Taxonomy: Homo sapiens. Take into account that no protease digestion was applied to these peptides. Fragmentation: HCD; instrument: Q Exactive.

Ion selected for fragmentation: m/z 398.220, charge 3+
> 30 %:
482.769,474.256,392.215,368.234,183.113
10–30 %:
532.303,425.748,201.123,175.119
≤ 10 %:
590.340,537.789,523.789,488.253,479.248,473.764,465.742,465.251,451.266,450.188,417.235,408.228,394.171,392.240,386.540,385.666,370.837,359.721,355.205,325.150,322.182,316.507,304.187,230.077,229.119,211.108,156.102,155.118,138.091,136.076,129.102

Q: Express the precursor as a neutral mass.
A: 1191.638 Da, the result of (m/z minus 1.00728) times 3.

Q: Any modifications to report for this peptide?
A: No modifications to list.

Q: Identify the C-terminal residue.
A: Arginine, i.e. R.

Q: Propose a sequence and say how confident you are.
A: EVNDKRYLR (99%)

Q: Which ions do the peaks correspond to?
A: immonium Y = 136.076, y1 = 175.119, a2 = 201.123, b2-18 = 211.108, b2 = 229.119, internal-ND = 230.077, y4^2 = 304.187, y7^3 = 322.182, b3-18 = 325.150, y8^3 = 355.205, y5-17^2 = 359.721, y5^2 = 368.234, precursor-18^3 = 392.215, y6-17^2 = 417.235, y6^2 = 425.748, y3 = 451.266, y7-18^2 = 473.764, y7-17^2 = 474.256, y7^2 = 482.769, y8-17^2 = 523.789, y8^2 = 532.303, y4-17 = 590.340